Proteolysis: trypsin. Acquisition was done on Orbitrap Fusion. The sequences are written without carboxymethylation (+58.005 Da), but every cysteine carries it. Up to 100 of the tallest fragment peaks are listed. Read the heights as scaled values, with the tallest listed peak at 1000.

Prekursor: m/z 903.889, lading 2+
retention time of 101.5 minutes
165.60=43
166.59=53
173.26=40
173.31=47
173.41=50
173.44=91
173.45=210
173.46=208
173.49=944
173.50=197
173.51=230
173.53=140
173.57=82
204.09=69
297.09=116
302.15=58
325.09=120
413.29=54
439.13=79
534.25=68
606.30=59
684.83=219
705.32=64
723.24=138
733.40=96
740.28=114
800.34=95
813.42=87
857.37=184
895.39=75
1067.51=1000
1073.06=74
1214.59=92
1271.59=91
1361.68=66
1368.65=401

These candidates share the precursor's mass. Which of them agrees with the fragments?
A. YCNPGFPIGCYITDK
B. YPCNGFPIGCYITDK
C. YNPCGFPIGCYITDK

The answer is YCNPGFPIGCYITDK, option A. b and y ions matched: 9 for A, 6 for B and 6 for C.

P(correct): 0.99
Explained peaks: 857.37 (y7+); 1067.51 (y9+); 1214.59 (y10+); 1271.59 (y11+); 1368.65 (y12+); 684.83 (y12++); 325.09 (b2+); 439.13 (b3+); 740.28 (b6+); 723.24 (b6-NH3+); 297.09 (a2+); 302.15 (internal-PGF); 705.32 (internal-PIGCYI)